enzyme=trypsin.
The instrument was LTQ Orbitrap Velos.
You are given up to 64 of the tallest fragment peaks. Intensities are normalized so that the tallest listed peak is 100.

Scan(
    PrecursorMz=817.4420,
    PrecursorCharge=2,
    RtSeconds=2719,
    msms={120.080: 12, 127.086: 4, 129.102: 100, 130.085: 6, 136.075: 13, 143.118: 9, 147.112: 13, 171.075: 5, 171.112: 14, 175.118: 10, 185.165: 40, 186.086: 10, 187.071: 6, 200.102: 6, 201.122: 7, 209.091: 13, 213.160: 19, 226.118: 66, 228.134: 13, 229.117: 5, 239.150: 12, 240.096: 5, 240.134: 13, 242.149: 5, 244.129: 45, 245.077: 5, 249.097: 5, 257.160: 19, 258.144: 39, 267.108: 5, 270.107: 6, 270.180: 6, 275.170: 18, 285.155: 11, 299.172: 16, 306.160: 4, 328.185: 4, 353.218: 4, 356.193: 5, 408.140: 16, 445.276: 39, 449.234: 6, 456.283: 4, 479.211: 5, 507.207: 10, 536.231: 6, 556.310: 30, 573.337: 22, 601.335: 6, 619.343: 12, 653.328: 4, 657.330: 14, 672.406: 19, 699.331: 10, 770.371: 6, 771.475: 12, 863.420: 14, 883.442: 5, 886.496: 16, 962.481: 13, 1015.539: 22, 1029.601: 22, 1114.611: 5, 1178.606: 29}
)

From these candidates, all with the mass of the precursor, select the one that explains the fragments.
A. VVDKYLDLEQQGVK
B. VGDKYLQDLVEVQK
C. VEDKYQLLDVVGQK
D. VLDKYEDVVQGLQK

D; VLDKYEDVVQGLQK.

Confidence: 99%
Labelled peaks:
129.102  y1-H2O
244.129  DK internal
185.165  a2
445.276  y4
258.144  y2-NH3
556.310  y5-NH3
1178.606  y10
573.337  y5
1015.539  y9
257.160  y2-H2O
213.160  b2
672.406  y6
275.170  y2
299.172  QGL internal
886.496  y8
408.140  YED internal
171.112  GL internal
863.420  b7
136.075  imm(Y)
228.134  VQ internal
147.112  y1
962.481  b8
771.475  y7
619.343  b5
285.155  VQG internal
507.207  YEDV internal
186.086  QG internal
143.118  GL-CO internal
201.122  LD-CO internal
536.231  DKYE internal
601.335  b5-H2O
130.085  y1-NH3
229.117  LD internal
245.077  ED internal
242.149  LQ internal
328.185  b3
456.283  b4